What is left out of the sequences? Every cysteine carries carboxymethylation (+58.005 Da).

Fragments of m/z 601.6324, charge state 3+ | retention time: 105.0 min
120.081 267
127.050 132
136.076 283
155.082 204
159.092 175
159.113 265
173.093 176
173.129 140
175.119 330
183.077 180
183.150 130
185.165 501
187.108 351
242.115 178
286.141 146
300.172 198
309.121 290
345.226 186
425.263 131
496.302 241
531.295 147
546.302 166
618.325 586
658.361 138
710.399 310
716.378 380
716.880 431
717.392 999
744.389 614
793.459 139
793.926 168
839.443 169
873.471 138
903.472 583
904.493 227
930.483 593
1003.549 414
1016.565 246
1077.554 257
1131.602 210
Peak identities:
y1 +R	175.119
y3 +LH	425.263
y4 +A	496.302
y6 +S(+27.99)V	710.399
y7 +Y	873.471
y8 +G	930.483
y9 +F	1077.554
y13²⁺	716.378
b2-H2O	183.077
a2	173.093
internal-PGS	242.115
internal-S(+27.99)VA	286.141
immonium F	120.081
immonium Y	136.076
y13²⁺ 13C	716.880
Proposed sequence: EAGNPGSLFGYS(+27.99)VALHR (confidence 0.90)
Chemical formula: C80H119N23O25 | Calculated monoisotopic mass: 1801.8747 Da | Share of listed intensity explained: 35% | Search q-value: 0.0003 | Organism: Homo sapiens | Precursor neutral mass: 1801.875 Da

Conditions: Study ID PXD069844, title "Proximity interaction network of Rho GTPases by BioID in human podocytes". organism=Homo sapiens. Conditions of this sample: material: immortalized podocytes, streptavidin pulldown; treatment: BioID bait Cdc42; genotype: wild type. Digest: trypsin. Instrument of acquisition: Orbitrap Fusion.